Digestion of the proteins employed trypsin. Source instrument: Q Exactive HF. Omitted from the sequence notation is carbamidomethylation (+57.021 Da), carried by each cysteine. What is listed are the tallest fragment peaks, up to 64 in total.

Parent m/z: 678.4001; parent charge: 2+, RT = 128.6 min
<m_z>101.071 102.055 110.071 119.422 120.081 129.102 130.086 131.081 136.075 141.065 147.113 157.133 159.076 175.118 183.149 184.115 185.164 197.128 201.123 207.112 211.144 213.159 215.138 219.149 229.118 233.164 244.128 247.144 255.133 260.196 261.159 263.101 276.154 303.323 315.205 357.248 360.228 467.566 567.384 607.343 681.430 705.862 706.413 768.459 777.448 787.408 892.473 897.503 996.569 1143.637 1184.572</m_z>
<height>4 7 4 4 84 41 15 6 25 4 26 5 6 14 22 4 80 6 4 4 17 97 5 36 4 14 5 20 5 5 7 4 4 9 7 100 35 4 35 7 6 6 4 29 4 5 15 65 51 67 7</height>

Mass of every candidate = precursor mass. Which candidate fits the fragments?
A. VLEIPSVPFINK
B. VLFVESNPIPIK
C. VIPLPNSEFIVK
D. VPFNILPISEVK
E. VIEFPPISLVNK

Option B.

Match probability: 99%
Assigned peaks:
147.113  y1 +K
260.196  y2 +I
357.248  y3 +P
567.384  y5 +PI
681.430  y6 +N
768.459  y7 +S
897.503  y8 +E
996.569  y9 +V
1143.637  y10 +F
213.159  b2 +VL
360.228  b3 +F
129.102  y1-H2O
130.086  y1-NH3
185.164  a2
183.149  internal PI-CO
201.123  internal VE-CO
211.144  internal PI
219.149  internal FV-CO
229.118  internal VE
233.164  internal LF-CO
247.144  internal FV
261.159  internal LF
102.055  immonium E
120.081  immonium F